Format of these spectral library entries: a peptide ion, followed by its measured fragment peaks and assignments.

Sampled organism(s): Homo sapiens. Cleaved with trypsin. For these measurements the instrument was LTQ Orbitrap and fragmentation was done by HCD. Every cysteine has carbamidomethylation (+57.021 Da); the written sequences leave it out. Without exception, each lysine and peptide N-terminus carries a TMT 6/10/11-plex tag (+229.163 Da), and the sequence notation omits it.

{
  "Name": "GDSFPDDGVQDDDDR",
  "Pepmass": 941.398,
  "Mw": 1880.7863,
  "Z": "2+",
  "peaks": [[115.086,37],[120.080,33,"imm. F"],[136.075,43],[138.055,316],[144.065,64],[144.326,32],[155.081,41],[158.092,33,"y1-NH3+"],[167.034,45],[168.065,101],[173.502,199],[173.512,155],[173.692,37],[175.112,32],[175.119,509,"y1+"],[179.033,44],[186.075,137],[204.086,194],[227.102,40],[230.169,305,"whole tag"],[238.118,36],[254.632,41],[257.952,33],[272.171,53],[273.118,54,"y2-NH3+"],[274.091,254],[290.145,801,"y2+"],[292.101,39],[298.139,51],[305.202,47],[319.171,47],[366.137,38],[376.274,55],[378.427,41],[402.217,524,"b2+"],[405.172,353,"y3+"],[432.973,43],[461.254,73,"a3+"],[476.240,39],[489.248,279,"b3+"],[520.198,449,"y4+"],[608.322,410,"a4+"],[612.012,52],[635.223,60,"y5+"],[636.317,523,"b4+"],[728.382,42],[848.395,416,"b6+"],[866.407,49],[868.894,40],[892.417,56],[916.511,46],[919.371,999,"y8+"],[927.841,48],[932.378,61],[933.366,38],[963.422,642,"b7+"],[1001.564,57],[1017.364,53,"y9-NH3+"],[1034.400,331,"y9+"],[1179.457,46],[1188.058,39],[1246.476,59,"y11+"],[1362.598,60,"b11+"],[1480.565,46,"y13+"]]
}
How sure: 0.99

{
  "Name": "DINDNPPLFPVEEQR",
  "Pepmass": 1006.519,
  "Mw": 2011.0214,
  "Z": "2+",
  "peaks": [[102.054,42,"imm. E"],[120.080,112,"imm. F"],[136.075,39],[138.054,97],[155.081,42],[159.091,45],[168.065,37],[173.500,45],[173.508,361],[175.119,223,"y1+"],[186.075,106],[187.070,43],[203.065,36],[204.086,146],[230.170,352,"whole tag"],[244.092,37],[259.091,43,"int(EE)"],[273.211,36],[274.091,141],[301.206,37],[303.177,276,"y2+"],[326.171,36,"int(PVE)"],[345.197,458,"b1+"],[359.212,101],[366.138,33],[369.139,34],[376.275,206],[426.298,38],[426.332,33],[427.271,37],[430.286,101,"a2+"],[432.219,169,"y3+"],[455.264,39,"int(PPLF)"],[458.281,151,"b2+"],[572.321,124,"b3+"],[589.346,38],[606.323,33,"y10++"],[639.795,95],[687.349,999,"b4+"],[698.362,46],[740.358,99,"y6-NH3+"],[757.382,376,"y6+"],[769.400,98],[773.400,129,"a5+"],[784.368,151,"b5-NH3+"],[793.476,120],[801.392,758,"b5+"],[889.425,89],[898.447,215,"b6+"],[904.446,160,"y7+"],[916.471,37],[997.507,48,"parent-H2O++"],[998.005,353,"parent-NH3++"],[1017.531,39,"y8+"],[1080.587,49,"a8+"],[1108.576,109,"b8+"],[1114.585,263,"y9+"],[1211.638,726,"y10+"],[1255.646,134,"b9+"],[1275.682,39],[1307.679,40,"y11-H2O+"],[1308.662,47,"y11-NH3+"],[1325.677,390,"y11+"],[1555.755,34]]
}
How sure: 0.99

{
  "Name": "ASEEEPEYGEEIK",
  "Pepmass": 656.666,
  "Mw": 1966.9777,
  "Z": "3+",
  "peaks": [[102.055,93,"imm. E"],[110.071,33],[120.080,46],[136.075,586,"imm. Y"],[159.076,42,"int(GE-CO)"],[173.510,70],[175.118,33],[187.071,101,"int(GE)"],[197.128,38],[199.107,154,"int(EP-CO)"],[221.092,95,"int(YG)"],[227.102,311,"int(EP)"],[230.170,160,"whole tag"],[241.081,49,"int(EE-H2O)"],[259.091,30,"int(EE)"],[301.207,50,"b1+"],[316.113,67,"int(GEE)"],[350.134,64,"int(EYG)"],[362.171,29],[375.272,37],[376.275,881,"y1+"],[388.239,31,"b2+"],[390.164,52,"int(PEY)"],[436.713,35],[447.187,27,"int(PEYG)"],[463.307,28],[472.250,73],[472.297,40],[479.176,27,"int(EYGE)"],[489.359,542,"y2+"],[517.281,168,"b3+"],[530.292,67],[543.300,38],[576.230,29,"int(PEYGE)"],[585.375,61],[597.315,41,"y8++"],[600.310,30],[600.391,62,"y3-H2O+"],[618.332,53,"a4+"],[618.400,361,"y3+"],[623.031,51],[623.374,35],[623.718,32],[646.323,320,"b4+"],[654.401,49],[672.411,80],[705.273,31,"int(PEYGEE)"],[729.432,30,"y4-H2O+"],[747.370,181,"a5+"],[747.443,144,"y4+"],[757.354,52,"b5-H2O+"],[774.362,33],[775.365,999,"b5+"],[786.453,48,"y5-H2O+"],[804.465,516,"y5+"],[872.417,66,"b6+"],[886.506,29],[961.505,31],[967.526,155,"y6+"],[973.465,126,"a7+"],[983.447,65,"b7-H2O+"],[1001.460,618,"b7+"],[1136.524,34,"a8+"],[1164.524,34,"b8+"]]
}
How sure: 0.99

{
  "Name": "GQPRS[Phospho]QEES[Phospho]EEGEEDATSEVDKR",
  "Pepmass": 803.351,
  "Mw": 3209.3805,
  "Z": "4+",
  "peaks": [[173.506,28],[175.119,53,"y1+"],[230.170,61,"whole tag"],[266.692,521,"y2++"],[334.706,28,"b4++"],[369.215,51,"b5-H3PO4++"],[373.739,49,"y4++"],[376.276,26],[415.250,69,"b2+"],[416.233,63],[433.245,33,"b6-H3PO4++"],[433.736,38],[532.376,77,"y2+"],[546.754,27,"b7++"],[547.249,32],[567.819,212,"y8++"],[597.290,42],[611.276,25,"b8++"],[611.772,46],[625.332,45,"y9++"],[646.281,33],[689.853,40,"y10++"],[726.335,30],[745.607,27],[749.859,64],[750.108,149],[750.357,137],[754.112,58],[754.362,371],[754.611,999],[754.861,734],[758.865,160],[759.114,451],[759.363,277],[763.617,32],[770.344,29],[774.354,63],[774.602,148],[774.851,138],[778.608,38],[778.857,272,"parent-H3PO4++++"],[779.105,931,"parent-H3PO4++++ 13C"],[779.355,635,"parent-H3PO4++++ 13C2"],[782.885,108,"y12++"],[783.608,110],[783.856,74],[786.455,38],[789.345,68],[799.099,25,"parent-NH3++++"],[847.406,56,"y13++"],[867.402,43],[902.921,27,"y14-H2O++"],[911.927,57,"y14++"],[940.906,39],[941.402,75],[946.438,71,"b6-NH3+"],[948.101,42],[950.407,31],[953.436,70],[986.098,27],[990.386,28],[1001.956,26],[1010.963,43,"y16-H3PO4++"],[1242.532,42]]
}
How sure: 0.99